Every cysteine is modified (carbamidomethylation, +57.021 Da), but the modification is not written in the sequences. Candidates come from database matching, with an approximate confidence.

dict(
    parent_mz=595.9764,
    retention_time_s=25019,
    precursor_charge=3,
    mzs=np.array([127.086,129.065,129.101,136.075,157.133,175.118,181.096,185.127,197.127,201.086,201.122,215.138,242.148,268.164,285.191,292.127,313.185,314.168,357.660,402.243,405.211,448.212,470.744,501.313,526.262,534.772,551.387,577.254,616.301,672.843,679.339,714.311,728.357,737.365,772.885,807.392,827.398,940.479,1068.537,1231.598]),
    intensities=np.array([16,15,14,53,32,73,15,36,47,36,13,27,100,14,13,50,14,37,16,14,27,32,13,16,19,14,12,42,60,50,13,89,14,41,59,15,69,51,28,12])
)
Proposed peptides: {"GALAEIYQLLHESADR": "confident, 99%"}
PTMs: none
Calculated mass: 1784.9057 Da
Mass error: +0.9 ppm
Explained intensity: 85%
Protein match: THUMP domain-containing protein (TRIADDRAFT_52935, B3RMU9)
Order taken from the database: G1-A2, A14-D15
Ion assignments: b2 (129.065); imm(Y) (136.075); internal AL-28 (157.133); y1 (175.118); y3^2 (181.096); internal AL (185.127); internal AE (201.086); b3 (242.148); a4 (285.191); internal YQ (292.127); b4 (313.185); internal LAE (314.168); y6^2 (357.660); internal IYQ (405.211); y4 (448.212); y8^2 (470.744); y9-17^2 (526.262); y9^2 (534.772); y5 (577.254); y10^2 (616.301); y11^2 (672.843); y6 (714.311); y12-18^2 (728.357); y12^2 (737.365); y13^2 (772.885); y7 (827.398); y8 (940.479); y9 (1068.537); y10 (1231.598)

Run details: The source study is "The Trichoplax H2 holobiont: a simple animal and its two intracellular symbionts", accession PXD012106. Sampled organism(s): Trichoplax sp. H2. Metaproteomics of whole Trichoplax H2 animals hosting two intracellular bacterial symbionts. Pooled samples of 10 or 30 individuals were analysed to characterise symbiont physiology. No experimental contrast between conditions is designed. Conditions of this sample: material: whole animals. Digest: trypsin. Spectra were acquired by HCD fragmentation; the instrument was Q Exactive.